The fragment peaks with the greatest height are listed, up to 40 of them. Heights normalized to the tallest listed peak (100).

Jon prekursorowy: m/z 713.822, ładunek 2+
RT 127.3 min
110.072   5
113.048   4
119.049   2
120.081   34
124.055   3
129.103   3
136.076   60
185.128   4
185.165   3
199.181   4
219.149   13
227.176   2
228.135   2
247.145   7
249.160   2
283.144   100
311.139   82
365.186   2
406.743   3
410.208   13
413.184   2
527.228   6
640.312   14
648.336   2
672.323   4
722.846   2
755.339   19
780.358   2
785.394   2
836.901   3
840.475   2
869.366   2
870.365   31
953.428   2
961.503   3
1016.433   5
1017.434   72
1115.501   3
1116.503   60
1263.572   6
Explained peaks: 185.128 [y1+], 413.184 [y2+], 527.228 [y3+], 640.312 [y4+], 755.339 [y5+], 870.365 [y6+], 1017.434 [y7+], 1116.503 [y8+], 1263.572 [y9+], 311.139 [b2+], 410.208 [b3+], 283.144 [a2+], 219.149 [int(FV-CO)], 228.135 [int(IN)], 247.145 [int(FV)], 120.081 [imm F], 136.076 [imm Y]
Candidate peptides:
1. YFVFDDINC[+125.0477]R[+10.0083] | firm, 99%
Molecular formula: C59[13C]6H89N11[15N]4O19S | Theoretical neutral mass: 1425.6263 Da | Intensity explained: 89% | Bond coverage: 9 of 9 | Source protein: Nuclear protein localization protein 4 homolog (Npl4, Q9VBP9) | Location: 214-223 | Species: Drosophila melanogaster | Precursor neutral mass: 1425.629 Da | Stretches of unproven order: none

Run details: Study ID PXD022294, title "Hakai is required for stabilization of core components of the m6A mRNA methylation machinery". Organism(s): Drosophila melanogaster. Conditions of this sample: strain: S2R+; material: cells; silac mix: Hakai knockdown (heavy) vs lacZ control knockdown (light), forward. Digestion was done with trypsin. Fragmentation was carried out by HCD, with Q Exactive Plus as the instrument.